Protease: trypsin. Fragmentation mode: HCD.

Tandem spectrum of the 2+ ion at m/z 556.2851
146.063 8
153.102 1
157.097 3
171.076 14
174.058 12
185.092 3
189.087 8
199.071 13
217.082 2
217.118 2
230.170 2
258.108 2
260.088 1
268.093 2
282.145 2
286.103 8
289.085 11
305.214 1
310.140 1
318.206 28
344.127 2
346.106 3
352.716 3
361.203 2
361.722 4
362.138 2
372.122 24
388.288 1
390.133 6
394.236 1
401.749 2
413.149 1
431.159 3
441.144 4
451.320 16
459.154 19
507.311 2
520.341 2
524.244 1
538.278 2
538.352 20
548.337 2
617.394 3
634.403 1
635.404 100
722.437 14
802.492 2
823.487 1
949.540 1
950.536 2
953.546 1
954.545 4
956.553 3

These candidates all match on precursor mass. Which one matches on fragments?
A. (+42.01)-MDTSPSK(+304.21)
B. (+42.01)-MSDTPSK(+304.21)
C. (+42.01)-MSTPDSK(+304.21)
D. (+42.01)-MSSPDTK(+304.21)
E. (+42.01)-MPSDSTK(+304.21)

The answer is (+42.01)-MDTSPSK(+304.21), option A. b and y ions matched to peaks: 9 for A, 4 for B, 4 for C, 2 for D and 2 for E.

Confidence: confident, 99%
Annotation: y1 = 451.320; y2 = 538.352; y3 = 635.404; y4 = 722.437; y4²⁺ = 361.722; y5 = 823.487; b1 = 174.058; b2 = 289.085; b3 = 390.133; y2-H2O = 520.341; y3-H2O = 617.394; y4-H2O²⁺ = 352.716; b3-H2O = 372.122; b4-H2O = 459.154; a1 = 146.063; a3 = 362.138; internal-SP-CO = 157.097; internal-TS-H2O = 171.076; internal-SP = 185.092; internal-TS = 189.087; internal-DT-H2O = 199.071; internal-DT = 217.082; intact tag = 305.214